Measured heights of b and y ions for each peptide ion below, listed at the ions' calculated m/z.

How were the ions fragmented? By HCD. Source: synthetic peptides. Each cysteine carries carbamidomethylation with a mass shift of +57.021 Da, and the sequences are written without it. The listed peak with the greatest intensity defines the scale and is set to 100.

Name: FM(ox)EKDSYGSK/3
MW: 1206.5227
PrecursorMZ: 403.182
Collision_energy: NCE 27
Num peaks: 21
147.1128 19 y1
227.6185 4 y4++
234.1448 13 y2
271.1345 2 y5++
291.1663 61 y3
295.1111 14 b2
334.1414 10 b5++
377.6574 6 b6++
392.6954 11 y7++
424.1537 4 b3
454.2296 26 y4
457.2167 21 y8++
459.1891 1 b7++
530.7344 100 y9++
541.2617 25 y5
552.2487 2 b4
656.2886 30 y6
667.2756 4 b5
754.3076 6 b6
784.3835 8 y7
913.4261 1 y8

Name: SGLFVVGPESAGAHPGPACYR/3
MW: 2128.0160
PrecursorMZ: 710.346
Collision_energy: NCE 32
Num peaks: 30
145.0608 1 b2
175.1190 6 y1
258.1448 48 b3
338.1823 3 y2
405.2133 27 b4
410.6922 4 y7++
479.2216 3 y8++
498.2129 2 y3
504.2816 21 b5
543.2509 3 y10++
578.7695 4 y11++
603.3501 6 b6
622.2855 18 y12++
660.3715 1 b7
666.3028 7 y5
686.8068 2 y13++
723.3243 8 y6
735.3331 43 y14++
763.8439 100 y15++
813.3781 77 y16++
820.3770 92 y7
862.9123 23 y17++
936.4465 9 y18++
957.4360 16 y8
1028.4730 4 y9
1085.4945 12 y10
1156.5316 5 y11
1243.5637 4 y12
1372.6062 1 y13
1526.6805 2 y15

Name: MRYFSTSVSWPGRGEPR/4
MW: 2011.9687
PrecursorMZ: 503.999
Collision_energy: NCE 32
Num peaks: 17
175.1190 9 y1
272.1717 60 y2
288.1489 4 b2
343.1600 2 b5++
384.7092 32 y7++
451.2122 4 b3
458.2358 2 y4
477.7488 16 y8++
521.2649 100 y9++
570.7991 31 y10++
598.2806 12 b4
614.3151 38 y11++
664.8389 9 y12++
685.3126 9 b5
708.3549 3 y13++
786.3604 4 b6
873.3923 7 b7

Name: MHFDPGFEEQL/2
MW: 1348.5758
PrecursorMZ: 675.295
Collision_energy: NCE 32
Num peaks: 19
132.1019 18 y1
260.1605 22 y2
269.1067 58 b2
343.1418 2 b6++
389.2031 3 y3
416.1751 38 b3
416.6760 11 b7++
481.1973 15 b8++
531.2020 100 b4
545.7186 8 b9++
609.7479 2 b10++
628.2548 6 b5
685.2762 72 b6
819.3883 12 y7
832.3447 99 b7
934.4153 4 y8
961.3873 88 b8
1090.4298 46 b9
1218.4884 11 b10

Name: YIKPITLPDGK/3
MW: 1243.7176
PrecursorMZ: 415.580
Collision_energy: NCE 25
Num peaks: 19
147.1128 1 y1
204.1343 31 y2
208.6106 27 y4++
265.1526 3 y5++
277.1547 7 b2
319.1612 9 y3
358.7207 5 b6++
405.2496 2 b3
415.2627 1 b7++
416.2140 100 y4
420.7449 4 y8++
484.7924 10 y9++
529.2980 10 y5
541.3344 1 y10++
615.3865 3 b5
630.3457 6 y6
716.4341 16 b6
829.5182 2 b7
840.4825 5 y8

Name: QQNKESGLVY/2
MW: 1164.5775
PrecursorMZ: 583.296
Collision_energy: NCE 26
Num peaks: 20
182.0812 99 y1
257.1244 10 b2
281.1496 83 y2
371.1674 3 b3
386.6828 6 b7++
394.2336 2 y3
443.2249 100 b8++
451.2551 1 y4
492.7591 58 b9++
499.2623 2 b4
538.2871 1 y5
628.3049 5 b5
667.3297 1 y6
715.3369 3 b6
772.3584 14 b7
795.4247 3 y7
885.4424 91 b8
909.4677 19 y8
984.5109 21 b9
1037.5262 2 y9